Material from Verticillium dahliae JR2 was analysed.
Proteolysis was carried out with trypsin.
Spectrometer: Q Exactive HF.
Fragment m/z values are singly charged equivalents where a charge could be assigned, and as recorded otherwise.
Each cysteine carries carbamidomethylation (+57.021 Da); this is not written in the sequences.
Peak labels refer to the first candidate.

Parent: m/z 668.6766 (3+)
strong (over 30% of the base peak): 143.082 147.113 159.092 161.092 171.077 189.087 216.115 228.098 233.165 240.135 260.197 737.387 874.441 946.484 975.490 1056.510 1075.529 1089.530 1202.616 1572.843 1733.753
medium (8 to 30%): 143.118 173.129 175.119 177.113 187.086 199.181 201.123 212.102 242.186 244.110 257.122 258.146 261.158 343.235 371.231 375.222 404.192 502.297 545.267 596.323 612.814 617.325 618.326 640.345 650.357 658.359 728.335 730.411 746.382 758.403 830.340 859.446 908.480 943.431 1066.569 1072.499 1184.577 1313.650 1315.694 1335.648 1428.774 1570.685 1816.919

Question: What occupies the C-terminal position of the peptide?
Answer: K, lysine.

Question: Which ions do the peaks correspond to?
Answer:
  147.113 y1
  260.197 y2
  375.222 y3
  650.357 y5
  737.387 y6
  874.441 y7
  975.490 y8
  1089.530 y9
  545.267 y9^2
  1202.616 y10
  1315.694 y11
  658.359 y11^2
  1428.774 y12
  758.403 y13^2
  1572.843 y14
  908.480 y16^2
  189.087 b2
  242.186 y2-H2O
  1072.499 y9-NH3
  171.077 b2-H2O
  228.098 b3-H2O
  161.092 a2
  173.129 int(SL-CO)
  201.123 int(SL)
  216.115 int(GW-CO)
  240.135 int(GSL-H2O)
  244.110 int(GW)
  258.146 int(GSL)
  371.231 int(GSLI)
  159.092 W immonium

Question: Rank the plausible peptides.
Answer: STGWGSLIINTHSFQDIK
Probability correct: 99%

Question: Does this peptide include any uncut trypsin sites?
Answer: It has none.